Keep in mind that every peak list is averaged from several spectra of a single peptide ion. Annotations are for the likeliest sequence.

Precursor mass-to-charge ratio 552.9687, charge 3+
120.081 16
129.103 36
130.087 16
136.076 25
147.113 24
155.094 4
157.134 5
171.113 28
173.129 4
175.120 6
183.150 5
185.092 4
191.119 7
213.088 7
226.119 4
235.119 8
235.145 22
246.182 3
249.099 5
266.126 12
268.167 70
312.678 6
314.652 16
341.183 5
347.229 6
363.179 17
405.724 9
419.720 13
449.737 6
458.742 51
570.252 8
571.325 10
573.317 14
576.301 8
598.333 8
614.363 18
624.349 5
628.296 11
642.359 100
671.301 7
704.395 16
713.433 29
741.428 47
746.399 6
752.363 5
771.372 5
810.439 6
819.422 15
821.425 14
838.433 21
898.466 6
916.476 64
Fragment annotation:
m/z 147.113: y1+
m/z 246.182: y2+
m/z 347.229: y3+
m/z 576.301: y5+
m/z 704.395: y6+
m/z 819.422: y7+
m/z 916.476: y8+
m/z 458.742: y8++
m/z 571.325: b5+
m/z 642.359: b6+
m/z 741.428: b7+
m/z 129.103: y1-H2O+
m/z 130.087: y1-NH3+
m/z 898.466: y8-H2O+
m/z 449.737: y8-H2O++
m/z 191.119: b3-H2O++
m/z 624.349: b6-H2O+
m/z 312.678: b6-H2O++
m/z 614.363: a6+
m/z 713.433: a7+
m/z 171.113: internal AV
m/z 185.092: internal PD-CO
m/z 213.088: internal PD
m/z 268.167: internal AVP
m/z 341.183: internal PDK
m/z 570.252: internal PDKND
m/z 671.301: internal PDKNDT
Assignment: ERIATAVPDKNDTVK (0.99)
PTMs: none
Chemical formula: C70H121N21O25
Monoisotopic mass: 1655.8842 Da
Explained intensity: 70%
Bonds covered: 9 of 14

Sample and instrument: Sample species: Escherichia coli. Note that fragmentation was by HCD.